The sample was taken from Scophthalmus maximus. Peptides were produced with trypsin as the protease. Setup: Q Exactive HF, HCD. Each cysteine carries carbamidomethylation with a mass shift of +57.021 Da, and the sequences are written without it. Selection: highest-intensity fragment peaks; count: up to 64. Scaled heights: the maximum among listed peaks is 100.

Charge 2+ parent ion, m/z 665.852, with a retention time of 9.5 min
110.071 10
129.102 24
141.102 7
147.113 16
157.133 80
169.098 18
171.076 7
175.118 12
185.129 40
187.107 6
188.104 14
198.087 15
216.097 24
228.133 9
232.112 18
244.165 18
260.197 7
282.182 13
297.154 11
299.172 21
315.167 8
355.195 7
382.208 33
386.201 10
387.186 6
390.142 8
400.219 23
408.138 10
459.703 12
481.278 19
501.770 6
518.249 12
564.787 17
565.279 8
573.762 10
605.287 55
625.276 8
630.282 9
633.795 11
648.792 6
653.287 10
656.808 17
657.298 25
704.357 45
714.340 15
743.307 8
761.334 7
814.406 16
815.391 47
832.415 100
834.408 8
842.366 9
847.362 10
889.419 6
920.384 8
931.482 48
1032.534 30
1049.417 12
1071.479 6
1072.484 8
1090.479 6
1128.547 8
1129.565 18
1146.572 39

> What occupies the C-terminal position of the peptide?
Lysine [K].

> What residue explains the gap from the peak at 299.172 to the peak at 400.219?
With a residue mass of 101.048, threonine (T) matches the gap of 101.047.

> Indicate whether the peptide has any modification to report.
No, nothing to report.

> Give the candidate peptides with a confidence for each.
- AINTVQVSNQEK (99%)

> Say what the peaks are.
[(147.11, "y1 +K"), (518.25, "y4 +NQE"), (605.29, "y5 +S"), (704.36, "y6 +V"), (832.42, "y7 +Q"), (931.48, "y8 +V"), (1032.53, "y9 +T"), (1146.57, "y10 +N"), (185.13, "b2 +AI"), (299.17, "b3 +N"), (400.22, "b4 +T"), (129.10, "y1-H2O"), (386.20, "y3-H2O"), (387.19, "y3-NH3"), (814.41, "y7-H2O"), (815.39, "y7-NH3"), (564.79, "y10-H2O^2"), (565.28, "y10-NH3^2"), (382.21, "b4-H2O"), (481.28, "b5-H2O"), (157.13, "a2"), (169.10, "int VS-H2O"), (187.11, "int VS"), (188.10, "int NT-CO"), (198.09, "int NT-H2O"), (216.10, "int NT"), (228.13, "int IN"), (297.15, "int NTV-H2O"), (315.17, "int NTV")]

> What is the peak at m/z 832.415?
The ion at m/z 832.415 is y7, corresponding to the last 7 residues (QVSNQEK), charge 1+.

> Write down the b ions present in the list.
b2, b3 and b4.